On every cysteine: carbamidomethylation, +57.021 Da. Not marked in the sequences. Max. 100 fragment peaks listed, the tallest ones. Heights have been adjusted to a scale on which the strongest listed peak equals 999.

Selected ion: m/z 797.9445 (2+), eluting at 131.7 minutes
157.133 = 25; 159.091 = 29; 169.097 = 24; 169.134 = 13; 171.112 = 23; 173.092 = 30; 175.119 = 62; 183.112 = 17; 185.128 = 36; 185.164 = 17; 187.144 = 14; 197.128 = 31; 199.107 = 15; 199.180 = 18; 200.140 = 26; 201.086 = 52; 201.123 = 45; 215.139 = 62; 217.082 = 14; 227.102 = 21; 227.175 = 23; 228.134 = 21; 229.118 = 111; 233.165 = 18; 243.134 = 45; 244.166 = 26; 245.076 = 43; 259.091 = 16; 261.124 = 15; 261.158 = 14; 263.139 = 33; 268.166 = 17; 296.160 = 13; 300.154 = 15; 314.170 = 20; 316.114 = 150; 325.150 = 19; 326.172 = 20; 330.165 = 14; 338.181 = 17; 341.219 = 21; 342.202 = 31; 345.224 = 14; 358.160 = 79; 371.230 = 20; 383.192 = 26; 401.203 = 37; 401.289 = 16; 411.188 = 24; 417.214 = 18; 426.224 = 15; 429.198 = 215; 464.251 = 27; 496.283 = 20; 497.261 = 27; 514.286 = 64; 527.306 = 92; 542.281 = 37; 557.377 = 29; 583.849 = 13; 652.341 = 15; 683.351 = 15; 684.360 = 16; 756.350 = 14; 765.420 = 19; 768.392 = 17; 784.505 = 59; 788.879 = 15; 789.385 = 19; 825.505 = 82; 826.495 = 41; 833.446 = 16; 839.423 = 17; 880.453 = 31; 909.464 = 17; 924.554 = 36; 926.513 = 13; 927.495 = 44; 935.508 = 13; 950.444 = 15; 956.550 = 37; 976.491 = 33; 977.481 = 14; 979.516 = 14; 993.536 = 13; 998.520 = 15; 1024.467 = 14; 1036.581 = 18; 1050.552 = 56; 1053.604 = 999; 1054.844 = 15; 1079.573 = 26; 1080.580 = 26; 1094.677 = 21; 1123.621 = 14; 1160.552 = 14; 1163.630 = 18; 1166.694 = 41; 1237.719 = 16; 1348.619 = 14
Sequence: LDEALPGDNIGVLLR - firm, 99%
Intensity explained: 64% | Cleavages seen: 9 of 14 | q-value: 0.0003 | Source protein: Elongation factor Tu (tufA, O66429) | Location: 276-290 | Taxon: Aquifex aeolicus | Observed mass: 1593.874 Da | Cleavage: one end was not made by the enzyme | Order taken from the database: L1-D2, G7-D8, N9-I10, G11-V12
Peaks accounted for: 1053.604 is y10+; 429.198 is b4+; 316.114 is internal DEA; 229.118 is b2+; 527.306 is y10++; 358.160 is b3+; 514.286 is a5+; 175.119 is y1+; 784.505 is y7+; 201.086 is internal EA; 201.123 is a2+; 245.076 is internal DE; 1166.694 is y11+; 542.281 is b5+; 956.550 is y9+; 401.203 is a4+; 185.128 is internal AL; 173.092 is internal EA-CO; 557.377 is y5+; 383.192 is internal LPGD; 200.140 is internal NI-CO; 157.133 is internal AL-CO; 411.188 is b4-H2O+; 171.112 is internal IG; 227.175 is internal LL; 228.134 is internal NI; 314.170 is internal EAL; 1036.581 is y10-NH3+; 199.180 is internal LL-CO; 268.166 is internal LPG; 401.289 is y3+; 1237.719 is y12+; 330.165 is a3+; 217.082 is internal DE-CO; 583.849 is y11++; 296.160 is internal EAL-H2O

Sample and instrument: Species of origin: Aquifex aeolicus. The sample: strain: VF5; material: cells; medium: SME mineral medium with thiosulfate under H2/CO2; time: late exponential phase; extract: total protein extract (5% SDS), S-Trap digestion. Peptides were produced with trypsin as the protease. Run on Q Exactive, fragmented with HCD.